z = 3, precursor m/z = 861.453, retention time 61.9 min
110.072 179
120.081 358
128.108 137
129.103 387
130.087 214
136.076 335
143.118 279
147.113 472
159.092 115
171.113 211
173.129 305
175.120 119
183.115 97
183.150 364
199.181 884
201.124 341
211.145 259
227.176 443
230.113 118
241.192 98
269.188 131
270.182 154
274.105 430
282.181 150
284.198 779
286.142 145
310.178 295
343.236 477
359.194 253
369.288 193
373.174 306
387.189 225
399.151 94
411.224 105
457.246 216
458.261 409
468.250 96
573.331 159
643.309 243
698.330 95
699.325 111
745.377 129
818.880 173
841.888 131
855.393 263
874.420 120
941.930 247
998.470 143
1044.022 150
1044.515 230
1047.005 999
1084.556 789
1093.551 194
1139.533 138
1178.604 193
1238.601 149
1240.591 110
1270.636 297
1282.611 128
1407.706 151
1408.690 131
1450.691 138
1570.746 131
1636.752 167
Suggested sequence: ILGIVTQTSVYHWPIEGDTEPVK
Est. probability: 0.50
Alternatives: IIGIVTQTSVYHWPIEGDTEPVK (prob. 0.50)
The sequence fits with Ile and with Leu.
Neutral mass: 2581.337 Da
Identified fragments (top candidate):
- 147.113: y1
- 343.236: y3
- 573.331: y5
- 745.377: y7
- 874.420: y8
- 1084.556: y10
- 1270.636: y11
- 1407.706: y12
- 1044.022: y18^2
- 1093.551: y19^2
- 1178.604: y21^2
- 227.176: b2
- 284.198: b3
- 129.103: y1-H2O
- 130.087: y1-NH3
- 199.181: a2
- 270.182: int(GIV)
- 274.105: int(GDT)
- 110.072: H immonium
- 136.076: Y immonium
- 159.092: W immonium
- 1044.515: y18^2+i
Likely interfering peptide: VTDGLPLAEGLDDGRDVPDADFYK, charge 3, m/z 860.08; its peaks: b2 201.124, y2 310.178, b4 373.174, y3 457.246, y5 643.309, y7 855.393, y11 1282.611

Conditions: enzyme=trypsin. Fragmentation used: HCD.